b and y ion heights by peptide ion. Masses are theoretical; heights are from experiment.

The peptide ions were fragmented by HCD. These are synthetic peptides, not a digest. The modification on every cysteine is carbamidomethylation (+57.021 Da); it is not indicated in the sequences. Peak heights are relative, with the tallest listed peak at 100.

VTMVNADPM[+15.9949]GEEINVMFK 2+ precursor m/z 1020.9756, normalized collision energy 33
147.11 21 y1
201.12 29 b2
294.18 38 y2
332.16 47 b3
425.22 45 y3
431.23 21 b4
524.29 16 y4
616.31 15 b6
638.33 42 y5
655.81 52 y11++
713.32 5 y12++
731.34 16 b7
751.42 21 y6
880.46 19 y7
1066.52 29 y9
1310.61 100 y11
1425.64 14 y12
1496.68 12 y13
1610.72 4 y14

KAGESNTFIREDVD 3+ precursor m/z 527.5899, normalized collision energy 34
134.04 83 y1
200.14 6 b2
233.11 5 y2
257.16 2 b3
344.67 5 b7++
386.20 6 b4
473.24 5 b5
552.79 3 b10++
587.28 13 b6
617.31 2 b11++
633.28 12 y5
674.83 100 b12++
688.33 15 b7
724.36 8 b13++
746.37 31 y6
835.39 3 b8
893.44 11 y7
994.48 2 y8

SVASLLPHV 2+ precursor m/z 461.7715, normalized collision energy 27
118.09 2 y1
187.11 63 b2
255.15 11 y2
258.14 12 b3
333.20 1 y6++
345.18 3 b4
352.20 92 y3
368.72 2 y7++
465.28 14 y4
578.37 13 y5
665.40 28 y6
736.44 100 y7
805.46 2 b8

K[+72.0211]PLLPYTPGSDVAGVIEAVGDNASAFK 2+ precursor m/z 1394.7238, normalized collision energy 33
147.11 3 y1
294.18 7 y2
298.18 22 b2
365.22 4 y3
411.26 100 b3
452.25 7 y4
523.29 3 y5
524.34 39 b4
621.40 2 b5
637.33 9 y6
706.38 1 b13++
734.89 2 b14++
752.36 3 y7
784.46 3 b6
809.38 17 y8
885.51 6 b7
908.45 9 y9
952.47 3 y20++
979.48 10 y10
1108.53 9 y11
1221.61 8 y12
1241.64 2 b11
1320.68 1 y13
1321.67 2 b26++
1377.70 6 y14
1448.74 5 y15
1468.77 1 b14
1547.81 3 y16
1749.87 1 y18
1806.89 1 y19
1903.94 5 y20

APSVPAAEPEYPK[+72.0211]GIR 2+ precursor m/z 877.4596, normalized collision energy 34
169.10 16 b2
175.12 7 y1
256.13 21 b3
345.22 1 y3
355.20 9 b4
452.25 1 b5
516.28 3 y8++
523.29 1 b6
642.39 9 y5
700.36 6 y12++
705.35 1 b13++
723.37 1 b8
805.46 10 y6
934.50 1 y7
1031.55 58 y8
1112.53 1 b11
1160.59 10 y9
1231.63 13 y10
1302.67 10 y11
1399.72 100 y12
1498.79 2 y13
1585.82 5 y14

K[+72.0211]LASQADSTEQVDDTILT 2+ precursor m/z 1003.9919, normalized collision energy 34
120.07 4 y1
233.15 30 y2
314.21 67 b2
385.24 100 b3
472.28 19 b4
552.26 8 b10++
600.34 27 b5
616.29 13 b11++
665.83 14 b12++
671.37 29 b6
786.40 55 b7
831.38 7 b15++
873.43 24 b8
974.48 21 b9
1103.52 35 b10
1231.58 54 b11
1330.65 20 b12

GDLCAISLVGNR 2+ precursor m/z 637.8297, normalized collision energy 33
173.06 3 b2
175.12 20 y1
286.14 16 b3
289.16 3 y2
346.18 24 y3
415.25 6 y8++
445.25 28 y4
446.17 3 b4
517.21 11 b5
558.34 19 y5
630.29 2 b6
645.37 100 y6
758.45 66 y7
829.49 75 y8
989.52 35 y9
1102.60 3 y10

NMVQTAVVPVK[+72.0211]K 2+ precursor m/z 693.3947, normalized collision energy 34
147.11 22 y1
246.09 44 b2
345.16 34 b3
347.23 32 y2
446.30 3 y3
543.35 100 y4
642.42 12 y5
645.30 3 b6
741.49 8 y6
812.52 9 y7
913.57 12 y8
1041.63 4 y9
1140.70 3 y10